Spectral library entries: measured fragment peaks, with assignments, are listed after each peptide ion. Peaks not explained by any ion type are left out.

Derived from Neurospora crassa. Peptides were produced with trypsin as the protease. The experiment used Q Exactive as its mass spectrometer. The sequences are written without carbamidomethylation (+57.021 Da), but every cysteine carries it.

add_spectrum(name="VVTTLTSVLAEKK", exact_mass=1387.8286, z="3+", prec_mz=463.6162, peakList=[
    (102.0550,10.7,"imm E"),
    (129.1030,97.8,"y1-H2O+"),
    (130.0870,42.3,"y1-NH3+"),
    (147.1130,28.1,"y1+"),
    (171.1500,100.0,"a2+"),
    (199.1450,26.0,"b2+"),
    (275.2080,25.2,"y2+"),
    (314.1710,6.8,"LAE internal"),
    (386.2410,6.5,"y3-H2O+"),
    (404.2530,9.0,"y3+"),
    (475.2890,21.5,"y4+"),
    (588.3750,18.0,"y5+"),
    (687.4410,7.3,"y6+"),
    (774.4750,17.2,"y7+"),
    (875.5200,24.2,"y8+"),
    (988.6100,11.2,"y9+")
])
ID confidence: very high, 99%

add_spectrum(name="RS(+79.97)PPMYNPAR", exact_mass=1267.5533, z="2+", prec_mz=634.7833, peakList=[
    (112.0870,22.7,"imm R-NH3"),
    (136.0760,8.8,"imm Y"),
    (141.1020,5.9,"PA-CO internal"),
    (157.1090,10.0,"y1-H2O+"),
    (158.0920,9.7,"y1-NH3+"),
    (169.0980,7.0,"PA internal"),
    (175.1190,62.3,"y1+"),
    (226.1310,36.0,"b2-H3PO4+"),
    (306.0960,8.4,"b2-H2O+"),
    (307.0800,5.2,"b2-NH3+"),
    (324.1070,69.5,"b2+"),
    (326.1830,12.3,"y3-NH3+"),
    (343.2080,8.5,"y3+"),
    (473.2360,9.7,"y8++"),
    (585.7970,100.0,"prec-H3PO4++"),
    (828.3900,11.5,"b7-H3PO4+"),
    (848.4080,10.3,"y7+"),
    (928.4390,7.3,"y8-NH3+"),
    (945.4640,79.7,"y8+"),
    (996.4700,5.0,"b9-H3PO4+"),
    (1014.4830,10.0,"y9-H3PO4+")
])
ID confidence: very high, 99%

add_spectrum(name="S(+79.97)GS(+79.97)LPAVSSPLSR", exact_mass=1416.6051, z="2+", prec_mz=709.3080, peakList=[
    (112.0880,10.9,"imm R-NH3"),
    (158.0930,8.7,"y1-NH3+"),
    (175.1190,57.3,"y1+"),
    (268.1660,8.3,"PAV internal"),
    (294.0490,86.3,"b3-H3PO4+"),
    (457.2600,15.8,"y9++"),
    (472.2900,16.0,"y4+"),
    (559.3220,13.8,"y5+"),
    (646.3540,46.0,"y6+"),
    (745.4210,25.4,"y7+"),
    (816.4610,18.1,"y8+"),
    (913.5120,100.0,"y9+")
])
ID confidence: very high, 99%